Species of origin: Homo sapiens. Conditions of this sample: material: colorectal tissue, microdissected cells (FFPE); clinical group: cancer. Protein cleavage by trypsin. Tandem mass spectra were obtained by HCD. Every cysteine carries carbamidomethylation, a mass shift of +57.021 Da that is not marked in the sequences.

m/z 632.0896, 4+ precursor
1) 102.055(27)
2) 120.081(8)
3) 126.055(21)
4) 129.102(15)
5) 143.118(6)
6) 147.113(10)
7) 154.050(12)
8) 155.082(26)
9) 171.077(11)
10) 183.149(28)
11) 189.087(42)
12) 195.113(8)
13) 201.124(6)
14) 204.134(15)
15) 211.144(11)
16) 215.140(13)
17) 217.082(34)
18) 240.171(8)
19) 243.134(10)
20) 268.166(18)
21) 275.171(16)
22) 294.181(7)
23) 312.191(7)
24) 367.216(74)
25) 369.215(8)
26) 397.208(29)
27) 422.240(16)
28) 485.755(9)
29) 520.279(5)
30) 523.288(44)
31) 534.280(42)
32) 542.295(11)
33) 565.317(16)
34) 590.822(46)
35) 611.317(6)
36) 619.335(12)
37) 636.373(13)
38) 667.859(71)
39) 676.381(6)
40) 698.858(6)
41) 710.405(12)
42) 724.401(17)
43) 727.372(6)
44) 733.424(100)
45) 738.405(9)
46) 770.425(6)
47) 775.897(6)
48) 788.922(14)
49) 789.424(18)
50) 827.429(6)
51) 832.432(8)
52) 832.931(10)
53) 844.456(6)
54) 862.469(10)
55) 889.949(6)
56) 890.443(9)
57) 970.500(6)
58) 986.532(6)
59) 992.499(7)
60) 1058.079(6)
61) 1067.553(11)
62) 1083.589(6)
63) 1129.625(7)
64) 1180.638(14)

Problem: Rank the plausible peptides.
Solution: SEPPPLDRVYEIPGLEPITFAGK
Confidence: 99%

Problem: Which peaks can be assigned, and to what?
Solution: 147.113 [y1]; 204.134 [y2]; 275.171 [y3]; 422.240 [y4]; 523.288 [y5]; 636.373 [y6]; 733.424 [y7]; 367.216 [y7^2]; 862.469 [y8]; 1129.625 [y11]; 565.317 [y11^2]; 1058.079 [y19^2]; 770.425 [y21^3]; 217.082 [b2]; 698.858 [b12^2]; 775.897 [b14^2]; 832.432 [b15^2]; 129.102 [y1-H2O]; 844.456 [y8-H2O]; 189.087 [a2]; 155.082 [PG internal]; 183.149 [PL-CO internal]; 195.113 [PP internal]; 211.144 [PL internal]; 215.140 [IT internal]; 243.134 [EI internal]; 268.166 [IPG internal]; 294.181 [PIT-H2O internal]; 312.191 [PIT internal]; 397.208 [EIPG internal]; 520.279 [PPPLD internal]; 676.381 [PPPLDR internal]; 102.055 [E immonium]; 120.081 [F immonium]; 832.931 [b15^2+i]